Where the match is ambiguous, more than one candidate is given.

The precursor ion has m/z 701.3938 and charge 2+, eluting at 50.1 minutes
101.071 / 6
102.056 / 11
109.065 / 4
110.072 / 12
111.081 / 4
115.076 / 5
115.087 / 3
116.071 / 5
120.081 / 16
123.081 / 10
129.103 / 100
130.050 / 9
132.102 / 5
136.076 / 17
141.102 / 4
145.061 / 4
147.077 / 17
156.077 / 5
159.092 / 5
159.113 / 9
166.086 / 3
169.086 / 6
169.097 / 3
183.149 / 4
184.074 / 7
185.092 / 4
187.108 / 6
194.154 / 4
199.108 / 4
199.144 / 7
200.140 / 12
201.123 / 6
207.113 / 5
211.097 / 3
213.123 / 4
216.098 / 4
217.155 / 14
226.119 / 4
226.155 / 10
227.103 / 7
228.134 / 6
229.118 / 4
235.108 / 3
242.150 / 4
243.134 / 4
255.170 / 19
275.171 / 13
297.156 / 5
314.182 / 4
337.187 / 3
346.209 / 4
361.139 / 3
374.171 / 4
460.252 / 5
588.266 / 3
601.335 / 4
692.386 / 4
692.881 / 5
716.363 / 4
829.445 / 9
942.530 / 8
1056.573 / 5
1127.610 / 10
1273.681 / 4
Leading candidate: KPEFVDIINAKQ (prob. 99%)
PTMs: none; Elemental formula: C64H104N16O19; Monoisotopic mass: 1400.7664 Da; Error: +4.8 ppm; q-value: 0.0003; From protein: Triosephosphate isomerase (Tpi1, P17751); Organism: Mus musculus
Interpreted peaks:
147.077	y1
275.171	y2
346.209	y3
460.252	y4
1273.681	y11
226.155	b2
601.335	b5
716.363	b6
829.445	b7
942.530	b8
1056.573	b9
1127.610	b10
130.050	y1-NH3
337.187	b3-H2O
692.386	parent-H2O^2
692.881	parent-NH3^2
314.182	int NAK
374.171	int PEF
588.266	int PEFVD
101.071	imm(Q)
102.056	imm(E)
120.081	imm(F)

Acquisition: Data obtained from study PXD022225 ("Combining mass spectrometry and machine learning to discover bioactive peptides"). Derived from Mus musculus. The sample: material: brain; strain: C57BL/KS; genotype: Lepr db/+; health: lean control; time: age 15 weeks. No digest: the peptides were measured without adding a protease. Acquired with HCD fragmentation.